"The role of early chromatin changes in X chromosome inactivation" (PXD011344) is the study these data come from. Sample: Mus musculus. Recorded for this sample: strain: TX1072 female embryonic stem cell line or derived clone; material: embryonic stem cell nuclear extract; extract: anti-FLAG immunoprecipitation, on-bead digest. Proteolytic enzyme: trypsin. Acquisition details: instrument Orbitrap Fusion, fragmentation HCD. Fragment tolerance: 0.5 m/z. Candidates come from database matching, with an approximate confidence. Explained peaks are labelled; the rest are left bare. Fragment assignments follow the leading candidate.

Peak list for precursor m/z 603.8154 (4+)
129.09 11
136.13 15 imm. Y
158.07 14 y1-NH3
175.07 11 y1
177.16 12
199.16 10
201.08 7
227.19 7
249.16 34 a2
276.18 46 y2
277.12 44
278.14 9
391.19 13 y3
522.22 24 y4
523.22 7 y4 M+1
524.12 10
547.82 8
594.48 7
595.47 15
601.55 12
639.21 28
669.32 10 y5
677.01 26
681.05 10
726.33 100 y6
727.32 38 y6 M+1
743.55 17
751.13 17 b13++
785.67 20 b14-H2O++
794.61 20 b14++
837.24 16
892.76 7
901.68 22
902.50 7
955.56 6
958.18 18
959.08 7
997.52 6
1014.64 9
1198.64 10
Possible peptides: {"YLIGWKKPEGTINSVGFMDTR": "probable"}
Modified residues: none
Calculated monoisotopic mass: 2411.2308 Da
Share of listed intensity explained: 52%
Bonds covered: 8 of 20
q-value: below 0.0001
From protein: Signal-induced proliferation-associated 1-like protein 1 (Sipa1l1, Q8C0T5)
Species: Mus musculus
Measured neutral mass: 2411.232 Da
Order not fixed by the main ion series: Y1-N13